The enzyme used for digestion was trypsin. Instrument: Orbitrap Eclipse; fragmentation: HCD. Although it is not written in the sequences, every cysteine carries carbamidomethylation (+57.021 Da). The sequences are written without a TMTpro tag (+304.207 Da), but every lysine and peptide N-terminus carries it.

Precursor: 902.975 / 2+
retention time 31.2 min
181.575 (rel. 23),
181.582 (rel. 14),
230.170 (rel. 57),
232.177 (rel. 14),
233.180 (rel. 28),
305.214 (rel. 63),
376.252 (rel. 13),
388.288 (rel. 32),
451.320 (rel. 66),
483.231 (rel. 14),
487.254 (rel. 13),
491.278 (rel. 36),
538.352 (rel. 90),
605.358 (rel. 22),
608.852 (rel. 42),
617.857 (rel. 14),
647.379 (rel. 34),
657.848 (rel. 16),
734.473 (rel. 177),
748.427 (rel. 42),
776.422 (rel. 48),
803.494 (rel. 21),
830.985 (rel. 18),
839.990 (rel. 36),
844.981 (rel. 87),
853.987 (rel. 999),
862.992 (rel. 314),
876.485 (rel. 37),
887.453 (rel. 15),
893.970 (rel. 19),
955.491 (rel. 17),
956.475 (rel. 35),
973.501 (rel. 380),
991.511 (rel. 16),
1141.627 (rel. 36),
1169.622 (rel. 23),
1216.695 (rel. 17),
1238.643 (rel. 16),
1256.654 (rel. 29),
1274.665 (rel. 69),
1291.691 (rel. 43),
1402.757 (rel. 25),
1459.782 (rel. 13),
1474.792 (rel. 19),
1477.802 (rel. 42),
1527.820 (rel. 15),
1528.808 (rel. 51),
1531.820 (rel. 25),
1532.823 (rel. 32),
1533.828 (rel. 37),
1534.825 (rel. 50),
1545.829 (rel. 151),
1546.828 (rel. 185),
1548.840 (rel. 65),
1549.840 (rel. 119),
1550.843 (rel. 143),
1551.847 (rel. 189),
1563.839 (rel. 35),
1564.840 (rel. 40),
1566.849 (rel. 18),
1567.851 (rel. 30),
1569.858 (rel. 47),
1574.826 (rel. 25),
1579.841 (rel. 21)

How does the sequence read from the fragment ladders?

With a charge of 2+, the precursor at m/z 902.975 amounts to 1803.935 Da as a neutral molecule.

y ions in order from the C-terminus, measured from water plus a proton (19.018):
y1 451.320: +432.302 = K(+304.21)
y2 538.352: +87.032 = S
y4 734.473: +196.121 = possibly P + V
Subtract the last y ion from the whole peptide (MH+): 1070.47 = residues left unassigned

b ions in order from the N-terminus, measured from a proton (1.007):
b1 376.252: +375.245 = A with the terminal +304.21
b2 491.278: +115.026 = D
b3 647.379: +156.101 = R
b4 776.422: +129.043 = E

Between the cleavages of b 776.422 and y 734.473, by the precursor mass: 295.06 = residues left unassigned

These steps get as far as ADRE<295.06><196.121>SK, leaving the gaps open.

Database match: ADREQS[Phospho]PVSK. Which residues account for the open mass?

295.06 = QS[Phospho] (calculated 295.057)
196.121 = PV (calculated 196.121)
Total: 1803.938 Da calculated, 1803.935 Da from the precursor.

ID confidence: high, 99%
Fragment ions: 853.987: p-H3PO4++; 973.501: b6-H3PO4; 734.473: y4; 538.352: y2; 451.320: y1; 305.214: whole tag; 776.422: b4; 748.427: a4; 608.852: y8-H3PO4++; 491.278: b2; 647.379: b3; 1256.654: b9-H3PO4; 1169.622: b8-H3PO4; 803.494: y5-H3PO4; 893.970: p-H2O++; 1216.695: y8-H3PO4; 887.453: b5-NH3; 376.252: b1; 487.254: b6-H3PO4++